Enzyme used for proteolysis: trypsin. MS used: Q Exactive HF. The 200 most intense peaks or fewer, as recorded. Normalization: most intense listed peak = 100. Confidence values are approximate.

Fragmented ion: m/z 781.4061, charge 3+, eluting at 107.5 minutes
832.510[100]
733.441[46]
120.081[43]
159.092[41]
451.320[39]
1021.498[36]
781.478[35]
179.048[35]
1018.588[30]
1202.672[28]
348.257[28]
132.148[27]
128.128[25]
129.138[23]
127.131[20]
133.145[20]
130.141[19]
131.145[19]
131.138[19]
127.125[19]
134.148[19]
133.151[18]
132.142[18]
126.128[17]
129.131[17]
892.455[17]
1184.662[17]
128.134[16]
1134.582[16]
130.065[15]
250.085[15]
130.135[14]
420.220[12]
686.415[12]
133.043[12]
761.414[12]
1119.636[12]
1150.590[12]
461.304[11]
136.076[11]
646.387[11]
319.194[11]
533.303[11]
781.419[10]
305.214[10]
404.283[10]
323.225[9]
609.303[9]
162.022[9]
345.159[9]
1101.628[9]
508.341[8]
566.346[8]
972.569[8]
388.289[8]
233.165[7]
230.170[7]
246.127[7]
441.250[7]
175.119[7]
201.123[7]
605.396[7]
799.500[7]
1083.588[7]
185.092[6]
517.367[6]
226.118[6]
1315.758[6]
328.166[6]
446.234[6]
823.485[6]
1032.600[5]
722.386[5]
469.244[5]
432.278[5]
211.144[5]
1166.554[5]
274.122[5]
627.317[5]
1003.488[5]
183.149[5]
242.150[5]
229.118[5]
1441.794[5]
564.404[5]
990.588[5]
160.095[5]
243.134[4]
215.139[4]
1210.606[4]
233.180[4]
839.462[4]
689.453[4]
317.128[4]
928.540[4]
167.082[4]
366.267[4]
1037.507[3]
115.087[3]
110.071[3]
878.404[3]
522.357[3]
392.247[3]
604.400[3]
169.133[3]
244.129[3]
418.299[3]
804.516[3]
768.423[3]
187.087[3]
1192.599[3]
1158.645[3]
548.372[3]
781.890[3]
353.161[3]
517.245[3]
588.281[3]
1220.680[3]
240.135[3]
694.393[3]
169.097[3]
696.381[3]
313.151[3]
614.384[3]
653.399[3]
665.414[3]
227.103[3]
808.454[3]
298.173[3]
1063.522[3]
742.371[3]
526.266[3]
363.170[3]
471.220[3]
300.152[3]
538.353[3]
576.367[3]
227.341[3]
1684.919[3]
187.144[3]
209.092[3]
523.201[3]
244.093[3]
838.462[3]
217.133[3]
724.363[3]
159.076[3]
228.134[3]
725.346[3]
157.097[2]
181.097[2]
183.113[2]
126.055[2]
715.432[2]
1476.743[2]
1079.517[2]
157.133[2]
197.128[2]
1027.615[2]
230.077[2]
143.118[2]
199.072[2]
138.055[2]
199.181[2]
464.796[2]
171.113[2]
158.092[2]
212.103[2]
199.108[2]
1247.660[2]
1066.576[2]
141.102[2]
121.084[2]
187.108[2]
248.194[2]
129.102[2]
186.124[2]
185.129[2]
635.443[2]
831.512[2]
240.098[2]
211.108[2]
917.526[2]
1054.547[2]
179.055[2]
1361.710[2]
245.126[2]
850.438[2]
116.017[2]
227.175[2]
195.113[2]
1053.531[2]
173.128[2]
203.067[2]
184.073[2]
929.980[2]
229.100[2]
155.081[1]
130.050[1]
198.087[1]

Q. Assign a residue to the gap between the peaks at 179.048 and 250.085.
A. The peaks are 71.037 apart, matching alanine (A) with residue mass 71.037.

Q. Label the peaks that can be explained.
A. 179.05 [y1]; 250.09 [y2]; 363.17 [y3]; 523.20 [y4]; 404.28 [b1]; 517.37 [b2]; 604.40 [b3]; 733.44 [b4]; 832.51 [b5]; 1018.59 [b6]; 1119.64 [b7]; 1220.68 [b8]; 345.16 [y3-18]; 715.43 [b4-18]; 1101.63 [b7-18]; 1202.67 [b8-18]; 1315.76 [b9-18]; 804.52 [a5]; 990.59 [a6]; 226.12 [internal SGV-18]; 244.13 [internal SGV]; 317.13 [internal GVC(cam)]; 133.04 [immonium C(cam)]; 159.09 [immonium W]; 305.21 [intact tag]; 126.13 [reporter]; 127.13 [reporter]; 127.13 [reporter]; 128.13 [reporter]; 128.13 [reporter]; 129.13 [reporter]; 129.14 [reporter]; 130.14 [reporter]; 130.14 [reporter]; 131.14 [reporter]; 131.15 [reporter]; 132.14 [reporter]; 132.15 [reporter]; 133.15 [reporter]; 133.15 [reporter]; 134.15 [reporter]; 160.10 [immonium W isotope]

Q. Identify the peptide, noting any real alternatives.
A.
- (tmtpro)-VLSEVWTTLSGVSGVC(cam)LAC(cam), probability 99%

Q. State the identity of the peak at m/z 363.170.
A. That peak, m/z 363.170, is y3: the last 3 residues (LAC), charge 1+.

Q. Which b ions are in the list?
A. b1, b2, b3, b4, b5, b6, b7 and b8.

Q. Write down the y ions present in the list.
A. y1, y2, y3 and y4.

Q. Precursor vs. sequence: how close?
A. The m/z calculates to 781.4067, so the error is -0.8 ppm.